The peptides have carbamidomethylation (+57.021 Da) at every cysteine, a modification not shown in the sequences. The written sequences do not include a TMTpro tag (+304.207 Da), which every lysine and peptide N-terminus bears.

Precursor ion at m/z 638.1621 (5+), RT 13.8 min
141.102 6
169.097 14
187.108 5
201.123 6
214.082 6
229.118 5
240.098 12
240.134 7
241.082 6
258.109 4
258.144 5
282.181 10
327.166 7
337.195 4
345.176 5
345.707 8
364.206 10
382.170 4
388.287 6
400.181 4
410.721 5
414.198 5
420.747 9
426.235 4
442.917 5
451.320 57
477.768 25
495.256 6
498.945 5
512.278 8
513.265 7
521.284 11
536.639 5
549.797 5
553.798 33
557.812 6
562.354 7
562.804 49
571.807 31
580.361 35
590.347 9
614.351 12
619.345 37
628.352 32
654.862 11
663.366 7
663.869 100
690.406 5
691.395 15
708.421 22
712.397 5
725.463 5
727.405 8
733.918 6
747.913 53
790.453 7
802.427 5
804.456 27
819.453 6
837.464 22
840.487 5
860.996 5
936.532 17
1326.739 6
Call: AVDHINSTIAPALISSGLSVVEQEK
Confidence: 99%
Lower-ranked matches: none found
Mods: only the fixed ones | Monoisotopic mass: 3185.7793 Da | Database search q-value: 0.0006 | From protein: Gamma-enolase (ENO2, P09104) | Protein positions: 65-89 | Protein's organism: Homo sapiens
Peak labels:
internal AP-CO: 141.102
internal AP: 169.097
internal SV: 187.108
internal IS: 201.123
internal VE: 229.118
internal EQ-H2O: 240.098
internal APA: 240.134
internal EQ: 258.109
internal SGL: 258.144
internal IAP: 282.181
internal ISSG: 345.176
y3-H2O++: 345.707
b4++: 364.206
y4-NH3++: 410.721
b5++: 420.747
y1: 451.320
b6++: 477.768
b7-H2O++: 512.278
b7++: 521.284
a3: 562.354
b8-H2O++: 562.804
b8++: 571.807
y2: 580.361
b3: 590.347
b9-H2O++: 619.345
b9++: 628.352
b10-H2O++: 654.862
b10++: 663.869
y3-H2O: 690.406
y3-NH3: 691.395
y3: 708.421
b11++: 712.397
b4: 727.405
b12++: 747.913
y12++: 790.453
b13++: 804.456
y4-H2O: 819.453
y4: 837.464
b5: 840.487
b14++: 860.996
y5: 936.532
b10: 1326.739

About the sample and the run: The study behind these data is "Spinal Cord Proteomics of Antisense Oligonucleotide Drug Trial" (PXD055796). The sample was sourced from Homo sapiens. Conditions of this sample: run type: fraction series; material: spinal cord tissue; extract: high-pH reversed-phase peptide fraction; fraction: 06. Enzyme: trypsin. Fragmentation by HCD; spectra measured on Orbitrap Astral.